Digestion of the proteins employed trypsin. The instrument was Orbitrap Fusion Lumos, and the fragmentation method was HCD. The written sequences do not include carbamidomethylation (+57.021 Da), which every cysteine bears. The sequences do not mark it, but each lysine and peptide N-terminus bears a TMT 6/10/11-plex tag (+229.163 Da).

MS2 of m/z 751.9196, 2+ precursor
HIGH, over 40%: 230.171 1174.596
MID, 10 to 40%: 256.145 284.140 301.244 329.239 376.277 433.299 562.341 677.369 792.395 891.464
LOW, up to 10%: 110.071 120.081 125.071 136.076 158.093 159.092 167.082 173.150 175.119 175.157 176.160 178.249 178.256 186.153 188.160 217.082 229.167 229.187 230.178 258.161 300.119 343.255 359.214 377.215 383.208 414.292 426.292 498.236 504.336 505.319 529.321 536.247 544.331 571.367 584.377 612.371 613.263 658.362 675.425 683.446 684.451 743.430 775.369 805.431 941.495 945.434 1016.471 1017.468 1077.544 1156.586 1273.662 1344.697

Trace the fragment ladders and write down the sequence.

With m/z 751.9196 and charge 2+, the precursor has a neutral mass of 1501.825 Da.

Here is the y series, read from the C-terminus and starting from water plus a proton (19.018):
y1 376.277: +357.259 = K(+229.16)
y2 433.299: +57.022 = G
y3 562.341: +129.042 = perhaps E
y4 677.369: +115.028 = D
y5 792.395: +115.026 = D
y6 891.464: +99.069 = V
y7 1077.544: +186.080 = W
y8 1174.596: +97.052 = P
Remaining mass between the last y ion and MH+: 328.24 = V with the terminal +229.16

Here is the b series, read from the N-terminus and starting from a proton (1.007):
b1 329.239: +328.232 = V with the terminal +229.16
b2 426.292: +97.053 = P
b3 612.371: +186.079 = W
b? 941.495: +329.124 = residues not identified by this step
Gap between the last b ion and the whole peptide (MH+, less water): 543.33 = a gap (could be K(+229.16) + W, in either order)

The steps fix VPWVDD[129.042 Da]GK, where a mass stands for residues that they leave open.

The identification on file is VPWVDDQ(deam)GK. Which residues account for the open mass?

Q(deam) weighs 129.043, for the gap of 129.042.
Peptide mass: 1501.818 Da (calculated).

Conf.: very high
Marked peaks: imm(W) at 159.09 | intact tag at 230.17 | internal PW-CO at 256.15 | internal PW at 284.14 | a1 at 301.24 | b1 at 329.24 | y1 at 376.28 | internal PWV at 383.21 | b2 at 426.29 | y2 at 433.30 | internal PWVD at 498.24 | y3-H2O at 544.33 | y3 at 562.34 | a3 at 584.38 | b3 at 612.37 | internal PWVDD at 613.26 | y4 at 677.37 | y5-NH3 at 775.37 | y5 at 792.40 | y6 at 891.46 | b6 at 941.50 | y7 at 1077.54 | y8-H2O at 1156.59 | y8 at 1174.60